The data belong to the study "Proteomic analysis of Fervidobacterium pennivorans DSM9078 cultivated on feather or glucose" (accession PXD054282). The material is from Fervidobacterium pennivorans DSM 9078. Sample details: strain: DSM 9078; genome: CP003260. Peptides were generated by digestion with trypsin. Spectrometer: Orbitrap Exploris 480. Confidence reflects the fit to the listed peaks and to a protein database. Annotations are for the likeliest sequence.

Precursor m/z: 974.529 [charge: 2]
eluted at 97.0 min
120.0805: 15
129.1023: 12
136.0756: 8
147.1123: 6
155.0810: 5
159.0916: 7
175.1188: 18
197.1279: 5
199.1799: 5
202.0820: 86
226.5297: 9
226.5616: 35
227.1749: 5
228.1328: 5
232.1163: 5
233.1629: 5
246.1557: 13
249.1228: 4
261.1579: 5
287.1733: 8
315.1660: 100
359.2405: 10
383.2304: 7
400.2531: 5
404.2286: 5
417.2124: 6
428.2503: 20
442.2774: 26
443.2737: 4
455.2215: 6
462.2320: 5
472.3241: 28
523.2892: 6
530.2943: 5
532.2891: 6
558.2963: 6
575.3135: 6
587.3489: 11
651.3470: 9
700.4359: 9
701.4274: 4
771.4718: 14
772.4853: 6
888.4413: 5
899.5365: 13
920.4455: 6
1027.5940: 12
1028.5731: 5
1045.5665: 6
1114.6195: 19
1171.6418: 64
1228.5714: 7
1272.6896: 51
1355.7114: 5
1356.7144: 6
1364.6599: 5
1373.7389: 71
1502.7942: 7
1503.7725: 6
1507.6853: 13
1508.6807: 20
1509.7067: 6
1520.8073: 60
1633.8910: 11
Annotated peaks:
  175.1188 y1 +R
  246.1557 y2 +A
  359.2405 y3 +L
  472.3241 y4 +L
  587.3489 y5 +D
  700.4359 y6 +L
  771.4718 y7 +A
  899.5365 y8 +Q
  1027.5940 y9 +Q
  1114.6195 y10 +S
  1171.6418 y11 +G
  1272.6896 y12 +T
  1373.7389 y13 +T
  1520.8073 y14 +F
  1633.8910 y15 +L
  202.0820 b2 +SN
  315.1660 b3 +L
  428.2503 b4 +L
  575.3135 b5 +F
  1356.7144 y13-NH3
  1502.7942 y14-H2O
  1503.7725 y14-NH3
  558.2963 b5-NH3
  287.1733 a3
  400.2531 a4
  199.1799 LL-CO internal
  227.1749 LL internal
  228.1328 NL internal
  233.1629 LF-CO internal
  249.1228 FT internal
  261.1579 LF internal
  120.0805 imm F
ID: SNLLFTTGSQQALDLLAR 99%
Mods: none; Formula: C85H142N24O28; Monoisotopic mass: 1947.0425 Da; Intensity explained: 73%; Backbone bonds with an ion: 16 of 17; From protein: Transcriptional regulator with HTH domain and aminotransferase domain (Ferpe_0343, H9UAE1); Precursor neutral mass: 1947.043 Da; Stretches of unproven order: S1-N2